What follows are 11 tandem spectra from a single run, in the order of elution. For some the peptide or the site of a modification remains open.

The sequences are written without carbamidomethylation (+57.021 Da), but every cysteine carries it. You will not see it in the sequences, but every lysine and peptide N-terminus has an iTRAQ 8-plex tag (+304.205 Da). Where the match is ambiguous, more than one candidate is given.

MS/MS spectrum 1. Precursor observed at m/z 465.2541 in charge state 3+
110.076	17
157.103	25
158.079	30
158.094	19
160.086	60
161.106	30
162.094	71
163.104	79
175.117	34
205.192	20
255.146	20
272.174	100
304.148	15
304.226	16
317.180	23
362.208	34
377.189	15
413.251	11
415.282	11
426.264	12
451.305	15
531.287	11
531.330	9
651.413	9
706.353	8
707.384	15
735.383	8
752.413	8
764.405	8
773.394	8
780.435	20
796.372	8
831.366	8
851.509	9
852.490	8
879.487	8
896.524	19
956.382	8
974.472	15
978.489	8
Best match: RFDGVQDPR
Est. probability: 0.75
Identified fragments:
- 158.094: y1-17
- 175.117: y1
- 255.146: y2-17
- 272.174: y2
- 362.208: b3^2
- 780.435: b4
- 851.509: a5
- 879.487: b5

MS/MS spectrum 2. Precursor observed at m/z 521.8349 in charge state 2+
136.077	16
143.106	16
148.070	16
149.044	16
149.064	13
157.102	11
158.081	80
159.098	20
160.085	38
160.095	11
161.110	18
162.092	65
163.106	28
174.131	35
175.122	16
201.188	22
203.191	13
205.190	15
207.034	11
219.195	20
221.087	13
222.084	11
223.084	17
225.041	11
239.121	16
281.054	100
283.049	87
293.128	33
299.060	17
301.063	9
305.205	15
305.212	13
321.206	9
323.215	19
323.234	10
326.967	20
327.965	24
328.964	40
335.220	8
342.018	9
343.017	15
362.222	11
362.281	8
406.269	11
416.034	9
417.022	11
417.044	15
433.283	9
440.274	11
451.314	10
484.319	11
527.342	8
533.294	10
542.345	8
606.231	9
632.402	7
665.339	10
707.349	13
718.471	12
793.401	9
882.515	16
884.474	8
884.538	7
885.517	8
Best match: none found

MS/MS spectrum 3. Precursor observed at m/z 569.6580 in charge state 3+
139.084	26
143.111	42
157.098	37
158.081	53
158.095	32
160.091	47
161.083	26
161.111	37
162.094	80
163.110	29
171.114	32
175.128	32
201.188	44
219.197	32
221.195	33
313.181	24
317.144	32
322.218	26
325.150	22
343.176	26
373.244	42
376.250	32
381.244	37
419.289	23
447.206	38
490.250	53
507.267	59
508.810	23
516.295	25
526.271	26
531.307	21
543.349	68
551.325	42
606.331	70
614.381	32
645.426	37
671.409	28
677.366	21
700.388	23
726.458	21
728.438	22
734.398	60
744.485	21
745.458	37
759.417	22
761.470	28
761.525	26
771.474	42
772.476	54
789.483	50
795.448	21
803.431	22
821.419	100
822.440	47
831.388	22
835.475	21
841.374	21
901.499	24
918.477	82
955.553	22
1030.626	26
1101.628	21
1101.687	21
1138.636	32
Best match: RVAGTPSGAVFGQR
Est. probability: 0.90
Error: -0.5 ppm | Bond coverage: 6 of 13
Identified fragments:
- 158.095: y1-17
- 343.176: y3-17
- 490.250: y4-17
- 507.267: y4
- 543.349: b2-17
- 551.325: b9^2
- 606.331: y5
- 614.381: b3-17
- 671.409: b4-17
- 677.366: y6
- 734.398: y7
- 771.474: b5-18
- 772.476: b5-17
- 789.483: b5
- 803.431: y8-18
- 821.419: y8
- 918.477: y9
- 955.553: b7-18
- 1101.628: b9

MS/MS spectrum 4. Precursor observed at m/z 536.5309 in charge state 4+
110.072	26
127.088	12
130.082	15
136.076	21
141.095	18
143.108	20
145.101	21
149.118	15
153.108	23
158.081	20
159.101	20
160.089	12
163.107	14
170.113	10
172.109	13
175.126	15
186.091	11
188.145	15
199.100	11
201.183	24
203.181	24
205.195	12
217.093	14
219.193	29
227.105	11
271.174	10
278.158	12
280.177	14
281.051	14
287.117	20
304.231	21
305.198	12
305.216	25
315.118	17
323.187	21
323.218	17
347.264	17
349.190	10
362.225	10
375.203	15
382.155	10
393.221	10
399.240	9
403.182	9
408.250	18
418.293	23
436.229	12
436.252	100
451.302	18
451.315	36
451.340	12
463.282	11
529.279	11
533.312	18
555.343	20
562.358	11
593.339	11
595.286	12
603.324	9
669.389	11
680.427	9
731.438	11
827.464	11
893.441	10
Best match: MPPPTPGCSFSTQK
Est. probability: 0.50
Identified fragments:
- 436.252: b1
- 451.315: y1
- 533.312: b2
- 562.358: y2-17
- 680.427: y3

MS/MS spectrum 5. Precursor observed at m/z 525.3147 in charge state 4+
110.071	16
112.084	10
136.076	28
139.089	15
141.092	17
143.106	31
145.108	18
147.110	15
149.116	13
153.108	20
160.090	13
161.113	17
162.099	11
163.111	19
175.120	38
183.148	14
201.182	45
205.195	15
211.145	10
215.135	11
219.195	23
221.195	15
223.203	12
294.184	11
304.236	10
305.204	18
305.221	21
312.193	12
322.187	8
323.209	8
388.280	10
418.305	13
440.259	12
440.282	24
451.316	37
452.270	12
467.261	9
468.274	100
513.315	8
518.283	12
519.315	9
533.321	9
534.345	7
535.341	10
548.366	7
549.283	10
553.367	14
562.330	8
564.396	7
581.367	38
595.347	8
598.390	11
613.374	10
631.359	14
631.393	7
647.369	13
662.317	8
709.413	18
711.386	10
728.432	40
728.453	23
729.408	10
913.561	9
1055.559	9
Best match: YIQQTKPLTLER
Est. probability: 0.80
Identified fragments:
- 136.076: Imm-Y
- 175.120: y1
- 294.184: internal-PLT-18
- 312.193: internal-PLT
- 440.282: a1
- 468.274: b1
- 518.283: y4
- 553.367: a2
- 581.367: b2
- 613.374: y5-18
- 631.393: y8^2
- 709.413: b3
- 728.432: y6

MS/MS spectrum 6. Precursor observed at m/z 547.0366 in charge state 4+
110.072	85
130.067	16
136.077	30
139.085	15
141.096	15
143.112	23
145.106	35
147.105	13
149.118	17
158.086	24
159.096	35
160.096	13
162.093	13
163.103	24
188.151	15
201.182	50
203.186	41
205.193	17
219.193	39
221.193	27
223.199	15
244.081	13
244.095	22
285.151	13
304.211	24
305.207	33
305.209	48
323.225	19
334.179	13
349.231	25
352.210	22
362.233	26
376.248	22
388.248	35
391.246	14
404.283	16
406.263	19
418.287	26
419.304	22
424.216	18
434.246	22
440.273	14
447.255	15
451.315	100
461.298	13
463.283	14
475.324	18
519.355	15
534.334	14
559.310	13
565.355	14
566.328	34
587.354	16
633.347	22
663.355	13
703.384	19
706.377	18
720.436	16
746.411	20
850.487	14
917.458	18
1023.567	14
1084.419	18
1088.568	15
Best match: no confident match

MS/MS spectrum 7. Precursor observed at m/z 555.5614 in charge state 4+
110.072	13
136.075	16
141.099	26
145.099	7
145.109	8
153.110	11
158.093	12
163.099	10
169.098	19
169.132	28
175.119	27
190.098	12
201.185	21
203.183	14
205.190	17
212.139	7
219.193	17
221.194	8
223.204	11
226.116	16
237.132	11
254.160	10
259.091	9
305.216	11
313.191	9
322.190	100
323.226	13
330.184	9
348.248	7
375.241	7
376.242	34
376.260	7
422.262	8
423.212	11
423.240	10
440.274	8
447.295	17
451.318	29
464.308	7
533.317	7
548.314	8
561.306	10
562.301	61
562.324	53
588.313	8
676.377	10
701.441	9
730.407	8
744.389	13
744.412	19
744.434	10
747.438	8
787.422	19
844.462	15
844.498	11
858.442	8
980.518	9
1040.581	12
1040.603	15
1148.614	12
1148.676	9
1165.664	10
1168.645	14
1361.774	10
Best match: AADPAGAPVPAPRPPLDFR
Est. probability: 0.98
Error: -0.0 ppm | Bond coverage: 10 of 18
Identified fragments:
- 158.093: y1-17
- 175.119: y1
- 305.216: whole tag
- 322.190: y2
- 348.248: a1
- 376.260: b1
- 447.295: b2
- 562.324: b3
- 730.407: b5
- 744.412: y6
- 787.422: b6
- 980.518: y8-17
- 1148.614: y10-17
- 1165.664: y10
- 1361.774: y12

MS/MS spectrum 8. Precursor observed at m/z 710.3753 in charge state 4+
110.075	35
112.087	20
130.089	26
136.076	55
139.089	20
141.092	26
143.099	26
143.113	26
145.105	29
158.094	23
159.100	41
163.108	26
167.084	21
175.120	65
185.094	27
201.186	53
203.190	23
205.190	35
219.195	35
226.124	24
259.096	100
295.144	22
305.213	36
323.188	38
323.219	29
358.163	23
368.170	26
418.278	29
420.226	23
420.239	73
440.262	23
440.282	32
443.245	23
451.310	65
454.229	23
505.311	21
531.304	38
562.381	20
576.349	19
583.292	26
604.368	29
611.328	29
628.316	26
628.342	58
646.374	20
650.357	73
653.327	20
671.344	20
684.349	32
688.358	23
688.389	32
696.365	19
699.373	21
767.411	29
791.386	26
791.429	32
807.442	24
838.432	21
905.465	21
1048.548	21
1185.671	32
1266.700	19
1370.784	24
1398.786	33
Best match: not identified

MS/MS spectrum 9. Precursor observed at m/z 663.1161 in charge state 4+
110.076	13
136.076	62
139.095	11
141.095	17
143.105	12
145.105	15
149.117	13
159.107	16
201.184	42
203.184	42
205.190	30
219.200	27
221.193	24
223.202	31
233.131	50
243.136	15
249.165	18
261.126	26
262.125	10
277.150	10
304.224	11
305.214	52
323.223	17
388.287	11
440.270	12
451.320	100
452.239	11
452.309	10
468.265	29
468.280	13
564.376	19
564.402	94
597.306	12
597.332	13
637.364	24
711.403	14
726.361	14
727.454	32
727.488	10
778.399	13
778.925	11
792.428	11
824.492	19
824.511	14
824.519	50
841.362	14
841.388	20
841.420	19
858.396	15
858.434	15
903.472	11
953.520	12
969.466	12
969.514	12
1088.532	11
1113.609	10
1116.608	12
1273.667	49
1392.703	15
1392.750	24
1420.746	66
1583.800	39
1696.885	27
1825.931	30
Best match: unassigned

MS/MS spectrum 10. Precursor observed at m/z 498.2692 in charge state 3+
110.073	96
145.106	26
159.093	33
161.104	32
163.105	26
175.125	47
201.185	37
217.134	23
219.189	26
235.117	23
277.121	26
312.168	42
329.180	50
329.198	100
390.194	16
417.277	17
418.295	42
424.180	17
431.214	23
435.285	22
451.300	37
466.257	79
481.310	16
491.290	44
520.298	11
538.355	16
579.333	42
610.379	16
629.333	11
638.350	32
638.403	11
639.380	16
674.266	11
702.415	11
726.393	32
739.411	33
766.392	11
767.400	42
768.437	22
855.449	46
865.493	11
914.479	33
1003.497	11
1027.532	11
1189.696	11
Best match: WFEFLHPGR
Est. probability: 0.95
Error: -4.8 ppm | Bond coverage: 6 of 8
Identified fragments:
- 110.073: Imm-H
- 159.093: Imm-W
- 235.117: internal-HP
- 312.168: y3-17
- 329.198: y3
- 466.257: y4
- 491.290: b1
- 579.333: y5
- 638.350: b2
- 726.393: y6
- 739.411: a3
- 767.400: b3
- 855.449: y7
- 914.479: b4

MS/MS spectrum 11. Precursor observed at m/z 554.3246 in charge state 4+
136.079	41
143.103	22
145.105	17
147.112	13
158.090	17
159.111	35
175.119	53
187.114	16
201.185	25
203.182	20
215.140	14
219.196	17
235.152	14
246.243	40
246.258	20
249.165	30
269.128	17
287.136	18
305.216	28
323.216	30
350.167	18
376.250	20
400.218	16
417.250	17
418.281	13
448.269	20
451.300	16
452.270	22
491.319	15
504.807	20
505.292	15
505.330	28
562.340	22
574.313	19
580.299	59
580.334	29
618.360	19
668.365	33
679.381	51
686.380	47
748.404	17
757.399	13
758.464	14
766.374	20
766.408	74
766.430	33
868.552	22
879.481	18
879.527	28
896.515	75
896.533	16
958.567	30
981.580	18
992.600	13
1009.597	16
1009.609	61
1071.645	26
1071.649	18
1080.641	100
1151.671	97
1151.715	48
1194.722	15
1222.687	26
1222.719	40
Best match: FFSAVSTVLTSKYR
Est. probability: 0.40
Identified fragments:
- 136.079: Imm-Y
- 158.090: y1-17
- 175.119: y1
- 668.365: b3-18
- 686.380: b3
- 958.567: y5
- 1071.645: y6

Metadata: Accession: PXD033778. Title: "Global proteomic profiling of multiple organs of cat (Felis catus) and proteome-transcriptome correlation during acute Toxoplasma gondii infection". Organism of origin: Felis catus. Experimental condition: time: 7 days post-infection. enzyme=trypsin. Which instrument? TripleTOF 5600.